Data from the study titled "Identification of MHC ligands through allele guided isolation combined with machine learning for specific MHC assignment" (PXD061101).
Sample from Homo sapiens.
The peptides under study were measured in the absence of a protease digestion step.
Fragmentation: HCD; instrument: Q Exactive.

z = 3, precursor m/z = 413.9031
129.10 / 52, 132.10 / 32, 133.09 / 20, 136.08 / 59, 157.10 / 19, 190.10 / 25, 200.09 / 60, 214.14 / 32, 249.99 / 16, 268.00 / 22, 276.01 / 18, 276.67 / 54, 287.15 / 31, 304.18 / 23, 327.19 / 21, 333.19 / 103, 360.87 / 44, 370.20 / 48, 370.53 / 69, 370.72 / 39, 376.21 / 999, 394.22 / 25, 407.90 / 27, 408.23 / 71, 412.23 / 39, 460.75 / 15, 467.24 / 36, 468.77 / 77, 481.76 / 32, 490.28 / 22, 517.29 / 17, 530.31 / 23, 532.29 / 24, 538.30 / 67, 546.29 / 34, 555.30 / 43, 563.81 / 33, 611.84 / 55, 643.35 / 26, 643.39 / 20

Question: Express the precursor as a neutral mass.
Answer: The expression (m/z − 1.00728) × 3 evaluates to 1238.687 Da.

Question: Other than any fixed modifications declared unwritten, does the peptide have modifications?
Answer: No, none to report.

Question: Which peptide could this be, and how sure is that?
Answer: FRYLSRREL (almost certain)

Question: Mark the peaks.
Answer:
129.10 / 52 [unassigned], 132.10 / 32 [y1+], 133.09 / 20 [unassigned], 136.08 / 59 [immonium Y], 157.10 / 19 [unassigned], 190.10 / 25 [unassigned], 200.09 / 60 [unassigned], 214.14 / 32 [unassigned], 249.99 / 16 [unassigned], 268.00 / 22 [unassigned], 276.01 / 18 [unassigned], 276.67 / 54 [unassigned], 287.15 / 31 [b2-NH3+], 304.18 / 23 [b2+], 327.19 / 21 [unassigned], 333.19 / 103 [unassigned], 360.87 / 44 [unassigned], 370.20 / 48 [unassigned], 370.53 / 69 [unassigned], 370.72 / 39 [unassigned], 376.21 / 999 [unassigned], 394.22 / 25 [unassigned], 407.90 / 27 [parent-H2O+++], 408.23 / 71 [parent-NH3+++], 412.23 / 39 [unassigned], 460.75 / 15 [unassigned], 467.24 / 36 [b3+], 468.77 / 77 [y7++], 481.76 / 32 [unassigned], 490.28 / 22 [b7++], 517.29 / 17 [unassigned], 530.31 / 23 [unassigned], 532.29 / 24 [unassigned], 538.30 / 67 [y8-NH3++], 546.29 / 34 [b8-NH3++], 555.30 / 43 [unassigned], 563.81 / 33 [unassigned], 611.84 / 55 [unassigned], 643.35 / 26 [y5-NH3+], 643.39 / 20 [unassigned]